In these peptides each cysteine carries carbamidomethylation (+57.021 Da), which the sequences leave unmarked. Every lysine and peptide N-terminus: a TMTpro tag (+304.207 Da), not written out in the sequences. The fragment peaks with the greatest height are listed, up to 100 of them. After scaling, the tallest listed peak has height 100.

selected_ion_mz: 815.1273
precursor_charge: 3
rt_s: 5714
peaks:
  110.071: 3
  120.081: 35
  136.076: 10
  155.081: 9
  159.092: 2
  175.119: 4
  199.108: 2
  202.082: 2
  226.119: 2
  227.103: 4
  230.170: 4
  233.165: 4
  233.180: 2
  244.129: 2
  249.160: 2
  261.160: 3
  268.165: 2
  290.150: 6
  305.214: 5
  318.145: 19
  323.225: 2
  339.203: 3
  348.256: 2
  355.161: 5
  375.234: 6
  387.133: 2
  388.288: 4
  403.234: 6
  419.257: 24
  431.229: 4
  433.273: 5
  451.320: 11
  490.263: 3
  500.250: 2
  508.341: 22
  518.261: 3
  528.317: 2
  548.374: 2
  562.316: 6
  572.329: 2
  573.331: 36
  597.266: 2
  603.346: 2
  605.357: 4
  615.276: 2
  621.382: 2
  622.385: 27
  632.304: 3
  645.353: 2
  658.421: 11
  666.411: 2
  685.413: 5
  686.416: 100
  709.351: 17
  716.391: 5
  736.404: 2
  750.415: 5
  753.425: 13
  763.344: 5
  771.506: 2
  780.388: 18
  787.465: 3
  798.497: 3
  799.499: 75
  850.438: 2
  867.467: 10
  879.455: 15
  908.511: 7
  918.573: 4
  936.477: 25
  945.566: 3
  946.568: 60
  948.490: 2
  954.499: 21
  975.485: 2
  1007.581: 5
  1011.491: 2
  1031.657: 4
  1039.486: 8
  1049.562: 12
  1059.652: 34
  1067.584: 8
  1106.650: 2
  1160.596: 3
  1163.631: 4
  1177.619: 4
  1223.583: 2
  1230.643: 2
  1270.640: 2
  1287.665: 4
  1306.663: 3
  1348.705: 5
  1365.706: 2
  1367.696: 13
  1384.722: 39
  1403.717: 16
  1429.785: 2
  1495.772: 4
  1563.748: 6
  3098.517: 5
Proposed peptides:
1) NPGIIFIPGYLSNMNGK: almost certain
Mods: only the fixed ones | Monoisotopic mass: 2442.3590 Da | Matched intensity: 68% | Backbone bonds with an ion: 15 of 16 | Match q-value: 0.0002 | Protein: Palmitoyl-protein thioesterase ABHD10, mitochondrial (Abhd10, Q5I0K5) | Organism: Rattus norvegicus
Ion assignments: imm(F) at 120.081, imm(Y) at 136.076, PG internal at 155.081, SN internal at 202.082, IF-CO internal at 233.165, IF internal at 261.160, PGI internal at 268.165, whole tag at 305.214, PGY internal at 318.145, b1 at 419.257, IPGY internal at 431.229, y1 at 451.320, y2 at 508.341, PGYLS internal at 518.261, PGIIF internal at 528.317, b3 at 573.331, y3-NH3 at 605.357, y3 at 622.385, PGYLSN internal at 632.304, a4 at 658.421, b4 at 686.416, y4-NH3 at 736.404, y4 at 753.425, a5 at 771.506, b5 at 799.499, y5-NH3 at 850.438, y5 at 867.467, a6 at 918.573, b6 at 946.568, y6 at 954.499, a7 at 1031.657, b7 at 1059.652, y7 at 1067.584, y8 at 1230.643, y9-NH3 at 1270.640, y9 at 1287.665, y10-NH3 at 1367.696, y10 at 1384.722

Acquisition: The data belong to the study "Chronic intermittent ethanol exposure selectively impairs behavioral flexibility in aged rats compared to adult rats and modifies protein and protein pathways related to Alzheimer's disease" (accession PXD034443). The sample was obtained from Rattus norvegicus. The enzyme used for digestion was trypsin. Mass spectrometer: Q Exactive HF.